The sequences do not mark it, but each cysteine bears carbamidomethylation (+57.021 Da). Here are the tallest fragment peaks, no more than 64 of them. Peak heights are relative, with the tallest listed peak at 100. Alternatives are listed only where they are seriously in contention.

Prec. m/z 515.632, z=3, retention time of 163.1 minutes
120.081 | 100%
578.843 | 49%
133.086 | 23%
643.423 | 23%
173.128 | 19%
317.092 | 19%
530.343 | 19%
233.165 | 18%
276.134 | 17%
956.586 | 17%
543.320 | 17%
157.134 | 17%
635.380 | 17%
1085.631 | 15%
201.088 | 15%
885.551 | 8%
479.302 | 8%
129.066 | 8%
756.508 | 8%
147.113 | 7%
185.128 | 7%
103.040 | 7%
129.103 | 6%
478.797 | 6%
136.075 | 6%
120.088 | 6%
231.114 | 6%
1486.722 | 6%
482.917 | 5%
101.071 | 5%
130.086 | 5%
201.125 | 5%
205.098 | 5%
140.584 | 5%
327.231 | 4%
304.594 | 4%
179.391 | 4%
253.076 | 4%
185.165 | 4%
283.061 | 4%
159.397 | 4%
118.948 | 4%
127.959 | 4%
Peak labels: y1 = 147.113, y4 = 530.343, y5 = 643.423, y6 = 756.508, y7 = 885.551, y8 = 956.586, y8²⁺ = 478.797, y9 = 1085.631, y9²⁺ = 543.320, y10²⁺ = 578.843, y11²⁺ = 635.380, b2 = 129.066, b3 = 276.134, y1-H2O = 129.103, y1-NH3 = 130.086, a2 = 101.071, internal LA-CO = 157.134, internal LA = 185.128, internal AE = 201.088, internal GF = 205.098, immonium F = 120.081
Candidates:
#1 AGFLAEAELLNLRK [almost certain]
Modified residues: none
Calculated mass: 1543.8722 Da
Bond coverage: 10 of 13
Source protein: Transketolase (TKT, P29401)
Protein's organism: Homo sapiens
Residues the ladder does not order: A1-G2, N11-R13

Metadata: Taxonomy: Homo sapiens. Conditions of this sample: method: Q Exactive, LC-MS/MS. Ion dissociation was performed by HCD.